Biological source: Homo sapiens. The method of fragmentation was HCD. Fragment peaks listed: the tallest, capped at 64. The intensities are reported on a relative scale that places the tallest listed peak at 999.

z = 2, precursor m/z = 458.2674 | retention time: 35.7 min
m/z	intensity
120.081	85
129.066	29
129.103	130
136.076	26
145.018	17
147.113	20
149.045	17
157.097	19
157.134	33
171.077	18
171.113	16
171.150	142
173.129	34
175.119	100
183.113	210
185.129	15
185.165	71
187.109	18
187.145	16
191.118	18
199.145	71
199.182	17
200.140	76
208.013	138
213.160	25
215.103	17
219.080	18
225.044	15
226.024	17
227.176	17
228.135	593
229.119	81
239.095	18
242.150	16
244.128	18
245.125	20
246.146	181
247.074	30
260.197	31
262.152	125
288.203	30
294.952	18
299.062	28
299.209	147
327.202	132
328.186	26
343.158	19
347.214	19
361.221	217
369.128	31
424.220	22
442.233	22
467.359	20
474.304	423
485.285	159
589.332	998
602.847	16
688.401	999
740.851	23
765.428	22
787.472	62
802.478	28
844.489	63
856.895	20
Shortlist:
* AGVVDLVSR (confidence 99%)
Formula: C39H70N12O13 | Calculated monoisotopic mass: 914.5185 Da | Error: +1.9 ppm | From protein: E3 ubiquitin-protein ligase MYLIP (MYLIP, Q8WY64) | Position in protein: 333-341 | Precursor neutral mass: 914.520 Da
Matched peaks: 175.119 [y1], 262.152 [y2], 361.221 [y3], 474.304 [y4], 589.332 [y5], 688.401 [y6], 787.472 [y7], 844.489 [y8], 129.066 [b2], 228.135 [b3], 327.202 [b4], 442.233 [b5], 245.125 [y2-NH3], 424.220 [b5-H2O], 200.140 [a3], 299.209 [a4], 129.103 [int. GV-CO], 157.097 [int. GV], 171.150 [int. VV-CO], 185.165 [int. LV-CO], 187.109 [int. VS], 199.145 [int. VV], 213.160 [int. LV], 215.103 [int. VD], 229.119 [int. DL], 328.186 [int. VDL]